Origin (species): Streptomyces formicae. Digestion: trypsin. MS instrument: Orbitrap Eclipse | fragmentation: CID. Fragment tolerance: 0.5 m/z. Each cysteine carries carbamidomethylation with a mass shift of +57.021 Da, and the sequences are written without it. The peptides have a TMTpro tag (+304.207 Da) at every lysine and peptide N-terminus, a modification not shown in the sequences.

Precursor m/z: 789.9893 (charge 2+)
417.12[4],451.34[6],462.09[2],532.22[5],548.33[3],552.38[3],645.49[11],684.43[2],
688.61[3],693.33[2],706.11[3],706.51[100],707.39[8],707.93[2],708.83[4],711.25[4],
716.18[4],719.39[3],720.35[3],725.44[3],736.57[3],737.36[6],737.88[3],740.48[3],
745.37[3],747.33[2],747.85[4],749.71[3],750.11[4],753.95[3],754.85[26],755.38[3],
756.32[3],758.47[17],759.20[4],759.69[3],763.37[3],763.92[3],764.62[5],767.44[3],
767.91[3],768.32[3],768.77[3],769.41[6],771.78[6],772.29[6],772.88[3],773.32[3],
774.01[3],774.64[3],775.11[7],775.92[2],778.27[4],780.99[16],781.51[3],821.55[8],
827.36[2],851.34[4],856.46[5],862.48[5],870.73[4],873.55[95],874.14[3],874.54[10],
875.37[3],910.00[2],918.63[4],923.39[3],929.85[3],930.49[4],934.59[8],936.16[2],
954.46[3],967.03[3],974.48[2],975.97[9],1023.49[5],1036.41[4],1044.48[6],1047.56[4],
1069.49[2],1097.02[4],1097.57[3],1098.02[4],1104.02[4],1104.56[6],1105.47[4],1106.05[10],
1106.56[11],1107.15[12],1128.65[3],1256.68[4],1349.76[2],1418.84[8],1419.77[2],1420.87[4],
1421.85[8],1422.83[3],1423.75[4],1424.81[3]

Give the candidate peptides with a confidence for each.
GGLLLDPGTK (confidence 0.99)

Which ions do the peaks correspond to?
451.34 (y1) | 552.38 (y2) | 645.49 (b4) | 706.51 (y4) | 707.39 (y4 13C) | 740.48 (b5-18) | 758.47 (b5) | 780.99 (p-18^2+) | 821.55 (y5) | 873.55 (b6) | 934.59 (y6) | 1047.56 (y7) | 1128.65 (b9)

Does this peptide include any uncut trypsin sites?
None were missed.

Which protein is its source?
Sarcosine oxidase alpha subunit (KY5_7305, A0A291QLI4), residues 252 to 261.

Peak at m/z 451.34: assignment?
mz=451.34; ion=y1; description=the last residue (K), charge 1+

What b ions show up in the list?
b4, b5, b6 and b9.